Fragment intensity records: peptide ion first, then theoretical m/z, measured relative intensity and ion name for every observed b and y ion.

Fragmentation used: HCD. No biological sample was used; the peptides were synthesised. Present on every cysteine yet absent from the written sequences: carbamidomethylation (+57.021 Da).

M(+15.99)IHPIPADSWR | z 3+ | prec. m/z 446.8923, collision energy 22
175.1190, 3 = y1
224.6188, 2 = y3++
304.6649, 12 = b5++
353.1913, 10 = b6++
361.1983, 4 = y2
366.1772, 100 = y6++
388.7098, 2 = b7++
398.1856, 10 = b3
448.2303, 13 = y3
495.2384, 2 = b4
539.7751, 3 = y9++
563.2573, 33 = y4
608.3225, 51 = b5
634.2944, 22 = y5
731.3471, 55 = y6
776.4124, 2 = b7
891.4393, 1 = b8

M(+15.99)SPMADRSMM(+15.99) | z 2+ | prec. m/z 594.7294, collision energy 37
166.0532, 100 = y1
235.0747, 15 = b2
477.6957, 10 = y8++
540.2269, 9 = y4
655.2538, 8 = y5
726.2909, 29 = y6
857.3314, 26 = y7
954.3842, 30 = y8

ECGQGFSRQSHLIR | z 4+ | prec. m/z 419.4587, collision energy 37
175.1190, 64 = y1
201.1472, 1 = y3++
269.6766, 12 = y4++
288.2030, 32 = y2
313.1927, 2 = y5++
332.8614, 2 = y8+++
381.8842, 5 = y9+++
400.8914, 11 = y10+++
401.2871, 65 = y3
455.2725, 5 = y7++
498.7885, 45 = y8++
538.3460, 19 = y4
572.3227, 17 = y9++
600.8334, 100 = y10++
625.3780, 17 = y5
664.8627, 6 = y11++
693.3735, 8 = y12++
753.4366, 14 = y6

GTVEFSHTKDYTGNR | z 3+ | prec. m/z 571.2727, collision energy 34
159.0764, 27 = b2
175.1190, 15 = y1
258.1448, 5 = b3
346.1833, 10 = y3
387.1874, 4 = b4
427.2118, 2 = y7++
447.2310, 21 = y4
477.7356, 8 = y8++
546.2651, 41 = y9++
589.7811, 42 = y10++
610.2944, 47 = y5
633.2935, 3 = b11++
663.3153, 75 = y11++
725.3213, 45 = y6
727.8366, 100 = y12++
769.3495, 5 = b14++
777.3708, 54 = y13++
853.4163, 32 = y7
954.4639, 45 = y8
1091.5228, 7 = y9
1178.5549, 6 = y10
1325.6233, 2 = y11

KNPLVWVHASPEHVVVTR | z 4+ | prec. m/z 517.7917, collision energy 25
175.1190, 22 = y1
243.1452, 7 = b2
287.1896, 6 = y5++
355.7190, 9 = y6++
375.2350, 13 = y3
411.2229, 17 = y11+++
444.2457, 7 = y12+++
468.7667, 13 = y8++
474.3035, 44 = y4
487.7822, 7 = b8++
499.2650, 57 = b13+++
506.2722, 33 = y13+++
512.2827, 78 = y9++
523.3007, 9 = b9++
532.2878, 46 = b14+++
539.2950, 15 = y14+++
547.8013, 21 = y10++
566.8167, 34 = b10++
573.3719, 10 = y5
609.3406, 100 = y16+++
616.3307, 32 = y11++
632.0160, 9 = b17+++
647.3549, 36 = y17+++
679.8644, 15 = b12++
748.3939, 15 = b13++
758.9046, 10 = y13++
808.4388, 10 = y14++